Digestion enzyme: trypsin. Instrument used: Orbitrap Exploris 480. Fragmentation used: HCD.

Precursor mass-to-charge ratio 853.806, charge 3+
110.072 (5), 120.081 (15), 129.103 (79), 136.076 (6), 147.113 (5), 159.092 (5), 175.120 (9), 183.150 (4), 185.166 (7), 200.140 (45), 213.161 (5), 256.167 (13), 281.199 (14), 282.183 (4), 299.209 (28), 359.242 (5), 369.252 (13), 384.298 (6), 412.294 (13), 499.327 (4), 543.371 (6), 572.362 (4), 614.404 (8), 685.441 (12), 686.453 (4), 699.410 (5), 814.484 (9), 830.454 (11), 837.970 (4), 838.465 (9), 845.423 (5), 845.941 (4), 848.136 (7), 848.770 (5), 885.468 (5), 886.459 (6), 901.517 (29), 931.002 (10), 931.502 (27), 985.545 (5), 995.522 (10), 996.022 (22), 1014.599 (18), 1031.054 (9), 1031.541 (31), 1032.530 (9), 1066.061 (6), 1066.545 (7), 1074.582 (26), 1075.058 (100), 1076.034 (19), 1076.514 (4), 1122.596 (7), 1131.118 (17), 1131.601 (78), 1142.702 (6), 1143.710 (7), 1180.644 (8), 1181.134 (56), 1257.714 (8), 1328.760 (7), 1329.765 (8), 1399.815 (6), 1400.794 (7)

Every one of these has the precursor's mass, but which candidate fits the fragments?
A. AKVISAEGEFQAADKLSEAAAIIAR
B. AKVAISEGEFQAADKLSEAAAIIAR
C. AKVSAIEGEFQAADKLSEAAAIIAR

Best fit: A
Looking at matched b and y ions, we get 24 for A, 21 for B and 21 for C.

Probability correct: 99%
Peaks accounted for: 120.081 immonium F; 175.120 y1; 200.140 b2; 256.167 int(AAI); 281.199 b3-H2O; 282.183 b3-NH3; 299.209 b3; 359.242 y3; 369.252 int(AAII); 384.298 a4; 412.294 b4; 499.327 b5; 543.371 y5; 614.404 y6; 685.441 y7; 699.410 b7; 814.484 y8; 837.970 y16²⁺; 848.136 prec-NH3³⁺; 885.468 b9; 901.517 y9; 931.002 y18²⁺; 995.522 y19²⁺; 996.022 y19²⁺ isotope; 1014.599 y10; 1031.054 y20²⁺; 1032.530 b10; 1122.596 y22-NH3²⁺; 1142.702 y11; 1143.710 y11 isotope; 1180.644 y23²⁺; 1257.714 y12; 1328.760 y13; 1329.765 y13 isotope; 1399.815 y14